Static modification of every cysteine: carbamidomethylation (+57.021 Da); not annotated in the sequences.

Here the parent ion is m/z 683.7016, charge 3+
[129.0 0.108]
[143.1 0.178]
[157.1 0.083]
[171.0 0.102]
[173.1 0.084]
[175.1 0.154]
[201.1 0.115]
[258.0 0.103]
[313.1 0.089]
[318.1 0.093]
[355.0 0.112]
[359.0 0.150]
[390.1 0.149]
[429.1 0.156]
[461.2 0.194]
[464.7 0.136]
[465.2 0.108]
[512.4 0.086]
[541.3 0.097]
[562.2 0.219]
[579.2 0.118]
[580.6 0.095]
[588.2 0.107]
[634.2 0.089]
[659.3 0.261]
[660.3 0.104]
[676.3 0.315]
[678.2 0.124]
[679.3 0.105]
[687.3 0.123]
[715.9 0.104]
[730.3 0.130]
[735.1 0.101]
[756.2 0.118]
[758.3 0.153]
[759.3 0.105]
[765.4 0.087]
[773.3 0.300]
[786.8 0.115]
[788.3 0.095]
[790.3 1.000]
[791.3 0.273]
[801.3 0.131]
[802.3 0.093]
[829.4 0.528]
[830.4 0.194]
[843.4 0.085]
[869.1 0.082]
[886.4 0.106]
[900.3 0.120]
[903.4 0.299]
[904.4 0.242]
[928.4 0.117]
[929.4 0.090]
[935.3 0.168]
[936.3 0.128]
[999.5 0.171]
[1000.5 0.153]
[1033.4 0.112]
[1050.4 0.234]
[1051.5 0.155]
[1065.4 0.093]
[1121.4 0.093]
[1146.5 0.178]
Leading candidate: AVGIM[+15.9949]KAAAVAFINNTASQR, 0.99
Mods: oxidation on M5
Formula: C88H149N27O27S
Error: -0.4 ppm
Bond coverage: 12 of 19
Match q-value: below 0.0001
Precursor neutral mass: 2048.083 Da
Peak labels:
a2 143.1
b2 171.0
y1 175.1
y3 390.1
y4 461.2
b10²⁺ 464.7
y5 562.2
a6 588.2
y6-NH3 or a7 659.3
y6 676.3
b7 or b14²⁺ 687.3
b8 758.3
y7-NH3 773.3
y7 790.3
y7 M+1 791.3
b9 829.4
y8-NH3 886.4
y8 903.4
b10 928.4
b10 M+1 929.4
b11 999.5
y9 1050.4
y9 M+1 1051.5
y10 1121.4
b12 1146.5

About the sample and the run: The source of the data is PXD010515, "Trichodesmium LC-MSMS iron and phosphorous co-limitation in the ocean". The sample comes from Trichodesmium erythraeum IMS101. Protein digestion was performed with trypsin. These spectra were measured on Orbitrap Fusion. The fragment scans are low resolution (about ±0.5 m/z).